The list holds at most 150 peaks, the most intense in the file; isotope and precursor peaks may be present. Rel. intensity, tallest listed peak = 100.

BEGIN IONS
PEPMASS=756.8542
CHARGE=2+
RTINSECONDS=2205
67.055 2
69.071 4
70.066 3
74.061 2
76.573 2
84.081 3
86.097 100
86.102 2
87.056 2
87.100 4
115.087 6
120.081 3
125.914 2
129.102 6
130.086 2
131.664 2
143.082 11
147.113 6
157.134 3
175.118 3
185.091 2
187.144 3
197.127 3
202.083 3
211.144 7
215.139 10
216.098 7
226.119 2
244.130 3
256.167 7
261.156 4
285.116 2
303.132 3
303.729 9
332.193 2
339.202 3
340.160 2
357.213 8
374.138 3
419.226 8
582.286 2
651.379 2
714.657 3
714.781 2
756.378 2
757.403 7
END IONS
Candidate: AAITNSPEM[Oxidation]YSANK, high
PTMs: oxidation on M9
Elemental formula: C63H101N17O24S
Measured neutral mass: 1511.694 Da
Order not shown by the fragments: N5-M9
Fragment assignments:
70.066	imm. P
74.061	imm. T
84.081	imm. K-NH3
86.097	imm. L/I
87.056	imm. N
87.100	imm. L/I isotope
115.087	a2
129.102	y1-H2O
130.086	y1-NH3
143.082	b2
147.113	y1
185.091	internal SP
187.144	internal IT-CO
197.127	internal IT-H2O
202.083	internal NS
215.139	internal IT
216.098	internal TN
244.130	y2-NH3
256.167	b3
261.156	y2
303.132	internal TNS
332.193	y3
339.202	b4-H2O
357.213	b4
374.138	internal PEM[Oxidation]
419.226	y4
582.286	y5

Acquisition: The analysed material came from Fructobacillus tropaeoli. The sample: strain: CRL 2034; material: cell-free extract; medium: MRSf; time: 24 h growth; extract: size-exclusion chromatography selenium peak fraction, trypsin digest. Proteins were digested with trypsin. Fragmentation: HCD; instrument: Q Exactive HF.